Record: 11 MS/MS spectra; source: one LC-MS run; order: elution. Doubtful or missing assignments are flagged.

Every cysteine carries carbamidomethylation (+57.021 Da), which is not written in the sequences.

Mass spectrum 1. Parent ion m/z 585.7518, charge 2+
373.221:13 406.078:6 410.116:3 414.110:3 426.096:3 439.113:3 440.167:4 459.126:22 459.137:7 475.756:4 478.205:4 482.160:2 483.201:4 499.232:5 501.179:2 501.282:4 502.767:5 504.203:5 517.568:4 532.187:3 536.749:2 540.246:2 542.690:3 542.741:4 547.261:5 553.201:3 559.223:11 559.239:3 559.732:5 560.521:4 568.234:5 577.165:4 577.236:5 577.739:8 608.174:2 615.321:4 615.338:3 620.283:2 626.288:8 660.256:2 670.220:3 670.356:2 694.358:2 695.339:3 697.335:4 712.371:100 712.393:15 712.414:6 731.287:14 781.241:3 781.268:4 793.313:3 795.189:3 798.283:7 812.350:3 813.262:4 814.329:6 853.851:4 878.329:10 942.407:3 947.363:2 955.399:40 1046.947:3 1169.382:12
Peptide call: SQY(ph)PNQPTR, 0.99
Elemental formula: C46H72N15O19P
Error: +2.0 ppm
Cleavages seen: 5 of 8
Protein match: COUP transcription factor 2 (NR2F2, P24468)
Taxon: Homo sapiens
Fragment assignments: 373.22 (y3); 459.13 (b3); 478.21 (y7(2+)); 501.28 (y4); 577.24 (parent-NH3(2+)); 615.32 (y5); 670.22 (b5); 694.36 (y6-H2O); 695.34 (y6-NH3); 712.37 (y6); 781.27 (b6-NH3); 798.28 (b6); 955.40 (y7)

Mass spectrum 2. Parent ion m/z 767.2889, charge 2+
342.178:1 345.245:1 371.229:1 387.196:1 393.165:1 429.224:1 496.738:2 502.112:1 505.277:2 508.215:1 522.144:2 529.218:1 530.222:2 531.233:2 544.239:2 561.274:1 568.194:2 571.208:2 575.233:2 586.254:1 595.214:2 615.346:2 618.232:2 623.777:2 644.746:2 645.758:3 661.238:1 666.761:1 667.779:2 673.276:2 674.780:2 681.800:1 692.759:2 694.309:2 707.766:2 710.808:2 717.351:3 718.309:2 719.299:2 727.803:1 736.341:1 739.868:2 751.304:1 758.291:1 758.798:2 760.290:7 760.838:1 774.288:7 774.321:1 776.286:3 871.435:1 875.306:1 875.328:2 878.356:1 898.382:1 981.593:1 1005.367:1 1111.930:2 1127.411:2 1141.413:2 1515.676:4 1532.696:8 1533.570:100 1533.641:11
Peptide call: MNFHEDPY(ph)SGEK, 0.80; else MNFHEDPYS(ph)GEK, 0.10
Localization is not certain.
Protein match: Coiled-coil domain-containing protein 15 (CCDC15, Q0P6D6)
Taxon: Homo sapiens
Fragment assignments, assuming the first: 393.17 (b3); 530.22 (b4); 571.21 (y9(2+)); 644.75 (y10(2+)); 692.76 (y11-H2O(2+)); 718.31 (parent-H3PO4(2+)); 758.29 (parent-H2O(2+)); 758.80 (parent-H2O(2+) iso1); 760.29 (y6); 774.29 (b6); 875.33 (y7); 1141.41 (y9); 1533.57 (parent)

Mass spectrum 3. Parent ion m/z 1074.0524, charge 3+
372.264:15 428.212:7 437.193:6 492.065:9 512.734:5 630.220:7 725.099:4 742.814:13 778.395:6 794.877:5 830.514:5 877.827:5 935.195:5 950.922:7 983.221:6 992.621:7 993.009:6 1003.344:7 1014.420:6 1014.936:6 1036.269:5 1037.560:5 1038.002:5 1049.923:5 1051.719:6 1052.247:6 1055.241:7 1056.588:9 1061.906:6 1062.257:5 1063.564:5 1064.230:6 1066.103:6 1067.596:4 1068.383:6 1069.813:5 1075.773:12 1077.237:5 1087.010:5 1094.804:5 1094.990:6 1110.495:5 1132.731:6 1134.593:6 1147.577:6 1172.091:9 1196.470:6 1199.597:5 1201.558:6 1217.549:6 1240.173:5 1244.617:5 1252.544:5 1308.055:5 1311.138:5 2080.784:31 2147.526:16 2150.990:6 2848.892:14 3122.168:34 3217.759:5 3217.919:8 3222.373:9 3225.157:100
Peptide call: HNQGDS(ph)DDDVEETHPMDGNDSDY(ph)DPKK, 0.30; else HNQGDSDDDVEETHPMDGNDS(ph)DY(ph)DPKK, 0.15; else HNQGDSDDDVEET(ph)HPMDGNDSDY(ph)DPKK, 0.05; else HNQGDS(ph)DDDVEETHPMDGNDS(ph)DYDPKK, 0.05
Localization is not certain.
Fragment assignments, assuming the first: 372.26 (y3); 437.19 (b4); 1068.38 (parent-NH3(3+)); 2848.89 (b24)

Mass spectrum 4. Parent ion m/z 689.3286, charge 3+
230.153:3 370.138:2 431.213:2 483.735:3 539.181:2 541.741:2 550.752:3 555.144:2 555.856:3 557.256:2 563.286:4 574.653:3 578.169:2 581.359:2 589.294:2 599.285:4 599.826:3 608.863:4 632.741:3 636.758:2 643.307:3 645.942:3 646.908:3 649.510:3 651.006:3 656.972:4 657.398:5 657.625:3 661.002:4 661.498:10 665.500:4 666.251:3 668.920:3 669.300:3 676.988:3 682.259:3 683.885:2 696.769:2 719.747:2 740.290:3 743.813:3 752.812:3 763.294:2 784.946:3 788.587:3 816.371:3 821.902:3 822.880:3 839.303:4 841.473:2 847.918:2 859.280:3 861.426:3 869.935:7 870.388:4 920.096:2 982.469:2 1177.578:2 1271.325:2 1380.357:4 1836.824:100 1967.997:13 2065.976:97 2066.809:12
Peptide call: TKPPRPDS(ph)PATT(ph)PNISVK, 0.70; else TKPPRPDS(ph)PAT(ph)TPNISVK, 0.20
Localization is not certain.
Protein match: ETS-related transcription factor Elf-1 (ELF1, P32519)
Taxon: Homo sapiens
Fragment assignments, assuming the first: 657.40 (y6); 743.81 (y13(2+)); 841.47 (y8-H3PO4); 869.94 (y16-H3PO4(2+)); 870.39 (y15(2+)); 1836.82 (y16); 2065.98 (parent)

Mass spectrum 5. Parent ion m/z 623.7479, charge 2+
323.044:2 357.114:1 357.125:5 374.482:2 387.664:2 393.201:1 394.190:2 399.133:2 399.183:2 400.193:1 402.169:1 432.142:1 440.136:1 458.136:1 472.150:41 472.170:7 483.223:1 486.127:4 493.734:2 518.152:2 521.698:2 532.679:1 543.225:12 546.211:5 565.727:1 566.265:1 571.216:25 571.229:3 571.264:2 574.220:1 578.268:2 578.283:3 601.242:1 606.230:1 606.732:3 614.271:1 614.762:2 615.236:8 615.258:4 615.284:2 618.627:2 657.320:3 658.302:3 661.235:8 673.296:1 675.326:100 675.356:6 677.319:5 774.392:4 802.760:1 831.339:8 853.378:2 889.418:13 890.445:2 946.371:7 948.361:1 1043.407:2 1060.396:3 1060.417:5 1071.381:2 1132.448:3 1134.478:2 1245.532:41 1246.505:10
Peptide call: WNDGLDQY(ph)R, 0.90
Elemental formula: C51H72N15O20P
Error: -0.3 ppm
Cleavages seen: 6 of 8
Fragment assignments: 387.66 (y5(2+)); 399.13 (b3-NH3); 521.70 (y8-H2O(2+)); 546.21 (y3); 615.24 (parent-NH3(2+)); 661.24 (y4); 831.34 (y6); 946.37 (y7); 1060.42 (y8)

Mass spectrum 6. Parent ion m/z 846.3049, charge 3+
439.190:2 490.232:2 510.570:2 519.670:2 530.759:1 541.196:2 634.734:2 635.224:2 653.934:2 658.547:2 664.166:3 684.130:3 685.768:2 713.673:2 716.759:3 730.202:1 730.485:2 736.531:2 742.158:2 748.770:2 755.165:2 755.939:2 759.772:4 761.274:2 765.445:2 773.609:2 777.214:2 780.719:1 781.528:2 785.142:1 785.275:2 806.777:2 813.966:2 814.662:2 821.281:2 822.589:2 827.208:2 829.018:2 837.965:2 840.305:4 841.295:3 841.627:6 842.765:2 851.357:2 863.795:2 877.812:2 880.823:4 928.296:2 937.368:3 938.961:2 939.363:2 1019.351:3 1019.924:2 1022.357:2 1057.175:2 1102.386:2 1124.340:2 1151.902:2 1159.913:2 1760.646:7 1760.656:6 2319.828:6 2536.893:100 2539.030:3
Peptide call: SMDSY(ph)LNQSY(ph)GMDNHSGGGGGSR, 0.55; else SMDSY(ph)LNQSYGMDNHS(ph)GGGGGSR, 0.15; else SMDS(ph)YLNQSY(ph)GMDNHSGGGGGSR, 0.10
Localization is not certain.
Fragment assignments, assuming the first: 490.23 (y6); 664.17 (b5); 759.77 (y15(2+)); 773.61 (y21(3+)); 840.31 (parent-H2O(3+)); 880.82 (y17(2+)); 937.37 (y18(2+)); 1019.35 (b8); 1102.39 (y20(2+)); 1159.91 (y21(2+)); 1760.65 (y17); 2536.89 (parent)

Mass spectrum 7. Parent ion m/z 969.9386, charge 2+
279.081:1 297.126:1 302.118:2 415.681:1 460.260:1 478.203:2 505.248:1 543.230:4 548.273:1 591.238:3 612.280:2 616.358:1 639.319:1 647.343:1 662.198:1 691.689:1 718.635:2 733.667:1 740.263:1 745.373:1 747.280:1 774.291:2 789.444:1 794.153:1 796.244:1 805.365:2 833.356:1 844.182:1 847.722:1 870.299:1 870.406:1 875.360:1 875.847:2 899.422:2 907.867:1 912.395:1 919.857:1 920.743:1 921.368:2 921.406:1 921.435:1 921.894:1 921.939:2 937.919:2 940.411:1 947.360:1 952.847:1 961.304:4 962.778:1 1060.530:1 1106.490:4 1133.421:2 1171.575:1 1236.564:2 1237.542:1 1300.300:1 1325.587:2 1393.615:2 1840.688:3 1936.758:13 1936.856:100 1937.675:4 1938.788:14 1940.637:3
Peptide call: AEDFQIEGY(ph)NPHPTIK, 0.60
Fragment assignments: 591.24 (b5); 833.36 (b7); 1106.49 (y9); 1133.42 (b9)

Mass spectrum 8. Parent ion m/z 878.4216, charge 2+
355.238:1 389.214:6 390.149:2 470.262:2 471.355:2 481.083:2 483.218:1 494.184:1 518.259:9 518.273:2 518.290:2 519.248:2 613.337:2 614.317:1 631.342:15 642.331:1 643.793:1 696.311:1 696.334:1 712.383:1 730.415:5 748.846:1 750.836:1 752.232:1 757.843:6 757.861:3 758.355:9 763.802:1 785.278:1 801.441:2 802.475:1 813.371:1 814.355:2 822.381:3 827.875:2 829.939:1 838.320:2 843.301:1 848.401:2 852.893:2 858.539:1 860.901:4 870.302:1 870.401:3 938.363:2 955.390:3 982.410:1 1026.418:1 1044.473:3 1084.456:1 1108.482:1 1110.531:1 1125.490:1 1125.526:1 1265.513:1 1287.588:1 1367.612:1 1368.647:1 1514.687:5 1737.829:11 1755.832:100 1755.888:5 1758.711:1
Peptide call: LQLDNQY(ph)AVLENQK, 0.99
Elemental formula: C73H119N20O28P
Error: +2.6 ppm
Cleavages seen: 9 of 13
Protein match: Protein CDV3 homolog (CDV3, Q9UKY7)
Taxon: Homo sapiens
Fragment assignments: 355.24 (b3); 389.21 (y3); 470.26 (b4); 518.26 (y4); 613.34 (y5-H2O); 614.32 (y5-NH3); 631.34 (y5); 643.79 (y10(2+)); 730.42 (y6); 748.85 (y12-H2O(2+)); 757.84 (y12(2+)); 801.44 (y7); 813.37 (y13-NH3(2+)); 938.36 (b7-NH3); 955.39 (b7); 1026.42 (b8); 1044.47 (y8); 1108.48 (b9-NH3); 1125.49 (b9); 1367.61 (b11); 1514.69 (y12); 1755.83 (parent)

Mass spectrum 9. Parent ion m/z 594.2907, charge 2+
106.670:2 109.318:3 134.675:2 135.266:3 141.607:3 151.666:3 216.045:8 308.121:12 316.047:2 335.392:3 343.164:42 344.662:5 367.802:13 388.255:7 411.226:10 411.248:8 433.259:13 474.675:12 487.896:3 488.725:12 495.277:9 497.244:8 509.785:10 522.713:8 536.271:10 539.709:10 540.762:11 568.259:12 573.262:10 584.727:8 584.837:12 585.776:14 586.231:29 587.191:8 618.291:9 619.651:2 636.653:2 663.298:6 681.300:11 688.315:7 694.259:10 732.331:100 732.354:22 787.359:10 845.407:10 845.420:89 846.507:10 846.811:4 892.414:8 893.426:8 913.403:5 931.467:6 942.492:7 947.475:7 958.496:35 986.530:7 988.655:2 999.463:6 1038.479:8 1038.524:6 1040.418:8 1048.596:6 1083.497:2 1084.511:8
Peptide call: NDLITY(ph)LQK, 0.85
Elemental formula: C50H83N12O19P
Error: +2.8 ppm
Cleavages seen: 5 of 8
Protein match: E3 ubiquitin-protein ligase HECTD1 (HECTD1, Q9ULT8)
Taxon: Homo sapiens
Fragment assignments: 343.16 (b3); 388.26 (y3); 585.78 (parent-NH3(2+)); 586.23 (int(TY(ph)LQ)); 732.33 (y5); 845.42 (y6); 913.40 (b7); 958.50 (y7)

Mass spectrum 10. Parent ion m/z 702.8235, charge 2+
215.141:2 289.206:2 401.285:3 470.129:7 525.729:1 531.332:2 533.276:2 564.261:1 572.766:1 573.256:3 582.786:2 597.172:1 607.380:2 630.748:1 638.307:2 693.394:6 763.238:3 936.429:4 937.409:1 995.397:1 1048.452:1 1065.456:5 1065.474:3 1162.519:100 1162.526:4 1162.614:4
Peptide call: ELPEY(ph)YELIR, 0.98
Elemental formula: C62H94N13O22P
Error: -3.5 ppm
Cleavages seen: 6 of 9
Fragment assignments: 215.14 (a2); 401.29 (y3); 572.77 (y8-H2O(2+)); 573.26 (y8-NH3(2+)); 638.31 (y9(2+)); 693.39 (y5); 936.43 (y6); 1048.45 (y7-NH3); 1065.47 (y7); 1162.52 (y8)

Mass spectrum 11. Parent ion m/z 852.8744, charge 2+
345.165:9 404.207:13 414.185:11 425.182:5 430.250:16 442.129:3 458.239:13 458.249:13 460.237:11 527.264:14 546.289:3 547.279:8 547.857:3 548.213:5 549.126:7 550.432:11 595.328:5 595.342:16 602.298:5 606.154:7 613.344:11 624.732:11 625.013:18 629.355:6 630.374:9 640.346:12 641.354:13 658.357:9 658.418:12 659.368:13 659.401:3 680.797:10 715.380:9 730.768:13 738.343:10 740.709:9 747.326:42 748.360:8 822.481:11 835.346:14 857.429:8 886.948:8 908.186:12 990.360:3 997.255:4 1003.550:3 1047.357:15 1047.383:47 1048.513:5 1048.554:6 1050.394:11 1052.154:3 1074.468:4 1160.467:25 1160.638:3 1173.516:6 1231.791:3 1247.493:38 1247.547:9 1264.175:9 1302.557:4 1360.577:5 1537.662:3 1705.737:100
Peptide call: ACLISLGY(ph)DVENDR, 0.90
Elemental formula: C68H110N19O28PS
Error: +6.8 ppm
Cleavages seen: 6 of 13
Protein match: Alpha-actinin-4 (ACTN4, O43707)
Taxon: Homo sapiens
Fragment assignments: 345.17 (b3); 430.25 (a4); 458.24 (b4); 527.26 (b5-H2O); 640.35 (b6-H2O); 658.36 (b6); 680.80 (y11(2+)); 715.38 (b7); 747.33 (y6); 990.36 (y7); 1047.38 (y8); 1160.47 (y9); 1247.49 (y10); 1360.58 (y11)

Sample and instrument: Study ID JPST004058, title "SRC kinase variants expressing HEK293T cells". The sample under study is from Homo sapiens. Sample details: strain: HEK293T; material: cell lysate; extract: TiO2 phosphopeptide enrichment. Digestion was done with trypsin.